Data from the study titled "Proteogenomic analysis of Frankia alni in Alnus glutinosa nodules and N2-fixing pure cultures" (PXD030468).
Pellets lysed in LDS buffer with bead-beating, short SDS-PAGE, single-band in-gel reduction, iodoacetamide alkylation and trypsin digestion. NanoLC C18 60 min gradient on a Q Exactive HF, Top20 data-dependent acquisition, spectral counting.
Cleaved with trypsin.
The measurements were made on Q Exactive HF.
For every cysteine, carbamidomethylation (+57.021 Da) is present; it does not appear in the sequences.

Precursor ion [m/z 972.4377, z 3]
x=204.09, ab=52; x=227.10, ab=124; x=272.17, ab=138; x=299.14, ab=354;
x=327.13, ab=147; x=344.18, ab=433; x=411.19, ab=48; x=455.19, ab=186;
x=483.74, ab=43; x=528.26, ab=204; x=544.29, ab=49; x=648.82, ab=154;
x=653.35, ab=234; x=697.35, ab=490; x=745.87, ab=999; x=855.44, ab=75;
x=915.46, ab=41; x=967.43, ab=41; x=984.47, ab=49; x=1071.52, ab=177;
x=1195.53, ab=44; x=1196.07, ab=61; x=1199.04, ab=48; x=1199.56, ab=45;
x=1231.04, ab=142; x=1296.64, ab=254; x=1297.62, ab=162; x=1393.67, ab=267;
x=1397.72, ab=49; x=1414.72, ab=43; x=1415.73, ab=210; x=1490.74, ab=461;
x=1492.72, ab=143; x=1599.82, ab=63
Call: YYQAGSSEM(+15.99)FGSTPPPQSETTPFHPR - high, 90%
Elemental formula: C129H183N33O43S | Matched intensity: 71% | Measured neutral mass: 2914.291 Da | Stretches of unproven order: G5-T13, P22-H24, P25-R26
What each peak is:
x=204.09, ab=52, label=?; x=227.10, ab=124, label=?; x=272.17, ab=138, label=y2; x=299.14, ab=354, label=a2;
x=327.13, ab=147, label=b2; x=344.18, ab=433, label=?; x=411.19, ab=48, label=?; x=455.19, ab=186, label=b3;
x=483.74, ab=43, label=y8-H2O 2+; x=528.26, ab=204, label=?; x=544.29, ab=49, label=?; x=648.82, ab=154, label=y11 2+;
x=653.35, ab=234, label=y5; x=697.35, ab=490, label=y12 2+; x=745.87, ab=999, label=y13 2+; x=855.44, ab=75, label=y7;
x=915.46, ab=41, label=?; x=967.43, ab=41, label=?; x=984.47, ab=49, label=y8; x=1071.52, ab=177, label=y9;
x=1195.53, ab=44, label=y22 2+; x=1196.07, ab=61, label=?; x=1199.04, ab=48, label=?; x=1199.56, ab=45, label=y10;
x=1231.04, ab=142, label=y23 2+; x=1296.64, ab=254, label=y11; x=1297.62, ab=162, label=?; x=1393.67, ab=267, label=y12;
x=1397.72, ab=49, label=?; x=1414.72, ab=43, label=?; x=1415.73, ab=210, label=?; x=1490.74, ab=461, label=y13;
x=1492.72, ab=143, label=?; x=1599.82, ab=63, label=?